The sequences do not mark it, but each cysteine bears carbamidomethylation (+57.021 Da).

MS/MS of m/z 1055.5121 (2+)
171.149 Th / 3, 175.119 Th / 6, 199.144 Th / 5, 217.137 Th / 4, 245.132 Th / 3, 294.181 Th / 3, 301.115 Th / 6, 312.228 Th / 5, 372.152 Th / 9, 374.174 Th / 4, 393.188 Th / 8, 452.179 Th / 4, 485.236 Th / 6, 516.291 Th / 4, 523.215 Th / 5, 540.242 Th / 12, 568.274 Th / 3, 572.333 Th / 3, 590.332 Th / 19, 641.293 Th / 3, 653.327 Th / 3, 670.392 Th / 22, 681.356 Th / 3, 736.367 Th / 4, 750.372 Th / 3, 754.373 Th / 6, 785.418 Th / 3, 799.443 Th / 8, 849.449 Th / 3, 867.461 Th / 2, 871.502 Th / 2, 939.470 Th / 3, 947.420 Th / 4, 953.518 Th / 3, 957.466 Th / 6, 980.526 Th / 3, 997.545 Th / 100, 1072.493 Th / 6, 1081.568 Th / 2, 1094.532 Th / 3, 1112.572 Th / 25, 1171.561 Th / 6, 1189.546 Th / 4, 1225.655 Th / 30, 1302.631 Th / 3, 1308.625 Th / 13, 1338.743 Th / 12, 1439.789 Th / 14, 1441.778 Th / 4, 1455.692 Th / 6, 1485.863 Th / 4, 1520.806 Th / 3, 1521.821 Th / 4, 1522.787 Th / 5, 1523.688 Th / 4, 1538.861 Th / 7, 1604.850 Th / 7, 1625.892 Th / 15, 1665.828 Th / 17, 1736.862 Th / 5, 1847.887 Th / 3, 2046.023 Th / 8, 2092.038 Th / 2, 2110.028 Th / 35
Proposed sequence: VVLLDGAFHEVDSSEM[Oxidation]AFK (good, 90%)
Formula: C94H144N22O31S
Monoisotopic mass: 2109.0089 Da
Backbone bonds with an ion: 5 of 18
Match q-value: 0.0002
Protein's organism: Streptomyces rimosus
Observed mass: 2109.010 Da
Stretches of unproven order: L4-E10, V11-S14, E15-A17, F18-K19
Fragment matches: 171.149 = a2 | 199.144 = b2 | 294.181 = y2 | 312.228 = b3 | 641.293 = y5 | 1081.568 = b10 | 1847.887 = y17-CH4SO | 2110.028 = precursor

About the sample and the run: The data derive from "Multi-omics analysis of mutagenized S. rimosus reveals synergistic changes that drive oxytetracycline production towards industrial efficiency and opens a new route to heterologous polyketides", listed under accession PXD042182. The sample under study is from Streptomyces rimosus subsp. rimosus. Experimental condition: material: cells. Peptides were generated by digestion with trypsin. Acquisition instrument: Q Exactive HF. Charge deconvolution was applied to those fragments whose charge was readable.